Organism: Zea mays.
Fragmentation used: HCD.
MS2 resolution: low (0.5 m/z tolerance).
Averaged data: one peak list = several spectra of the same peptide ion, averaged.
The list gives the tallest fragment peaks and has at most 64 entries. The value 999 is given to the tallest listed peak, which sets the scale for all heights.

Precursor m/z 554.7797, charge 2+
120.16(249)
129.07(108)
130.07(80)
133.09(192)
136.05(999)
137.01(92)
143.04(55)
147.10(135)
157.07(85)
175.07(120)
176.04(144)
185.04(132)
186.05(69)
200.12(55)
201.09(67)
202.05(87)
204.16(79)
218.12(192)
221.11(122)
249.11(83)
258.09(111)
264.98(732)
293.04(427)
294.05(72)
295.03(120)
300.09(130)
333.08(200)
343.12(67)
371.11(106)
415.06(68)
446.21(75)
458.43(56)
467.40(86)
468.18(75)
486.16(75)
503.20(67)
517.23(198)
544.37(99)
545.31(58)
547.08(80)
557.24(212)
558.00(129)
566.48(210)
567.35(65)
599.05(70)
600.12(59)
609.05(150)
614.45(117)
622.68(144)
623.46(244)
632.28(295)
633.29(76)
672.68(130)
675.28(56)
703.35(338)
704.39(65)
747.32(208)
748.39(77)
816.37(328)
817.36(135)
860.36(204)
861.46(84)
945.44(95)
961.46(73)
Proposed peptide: YELADAIDAK - confident
Modified residues: none
Formula: C49H77N11O18
Monoisotopic mass: 1107.5448 Da
Residues whose order the peaks leave open: none
Fragment ions:
147.10 → y1
218.12 → y2
333.08 → y3
446.21 → y4
517.23 → y5
632.28 → y6
703.35 → y7
816.37 → y8
945.44 → y9
293.04 → b2
129.07 → y1-H2O
200.12 → y2-H2O
201.09 → y2-NH3
343.12 → y7-H2O++
264.98 → a2
633.29 → y6 M+1
704.39 → y7 M+1
817.36 → y8 M+1